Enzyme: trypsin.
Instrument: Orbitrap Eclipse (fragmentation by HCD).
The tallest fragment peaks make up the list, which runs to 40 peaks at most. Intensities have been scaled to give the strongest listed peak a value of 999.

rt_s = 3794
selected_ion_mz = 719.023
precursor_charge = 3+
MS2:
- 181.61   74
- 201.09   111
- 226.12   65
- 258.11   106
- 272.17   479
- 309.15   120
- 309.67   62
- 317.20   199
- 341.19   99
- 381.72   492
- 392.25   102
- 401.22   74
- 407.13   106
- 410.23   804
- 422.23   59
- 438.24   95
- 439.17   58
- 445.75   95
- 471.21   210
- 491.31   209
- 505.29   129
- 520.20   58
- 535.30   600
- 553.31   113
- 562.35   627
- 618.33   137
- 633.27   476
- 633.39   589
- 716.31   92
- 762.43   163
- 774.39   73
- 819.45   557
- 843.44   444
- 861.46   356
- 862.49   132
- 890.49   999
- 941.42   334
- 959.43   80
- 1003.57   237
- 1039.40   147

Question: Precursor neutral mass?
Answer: The expression (m/z − 1.00728) × 3 evaluates to 2154.047 Da.

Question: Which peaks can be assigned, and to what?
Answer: 201.09 -> int(AE) | 226.12 -> int(PQ) | 258.11 -> int(AEG) | 272.17 -> y2 | 341.19 -> y3-H3PO4 | 392.25 -> b1 | 407.13 -> int(PQT[+79.9663]) | 438.24 -> y4-H3PO4 | 439.17 -> y3 | 471.21 -> y8-H3PO4^2+ | 491.31 -> b2 | 520.20 -> y8^2+ | 535.30 -> y5-H3PO4 | 562.35 -> b3 | 633.27 -> y5 | 633.39 -> b4 | 716.31 -> y6-H3PO4 | 762.43 -> b5 | 819.45 -> b6 | 862.49 -> a7 | 890.49 -> b7 | 941.42 -> y8-H3PO4 | 1003.57 -> b8 | 1039.40 -> y8

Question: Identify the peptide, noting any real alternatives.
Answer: [+304.2071]-SVAAEGALLPQT[+79.9663]PPS[+79.9663]PR
Est. probability: 99%

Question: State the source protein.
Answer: Ras-specific guanine nucleotide-releasing factor RalGPS2 (RALGPS2, Q86X27), residues 315 to 331.

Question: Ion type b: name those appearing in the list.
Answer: b1, b2, b3, b4, b5, b6, b7 and b8.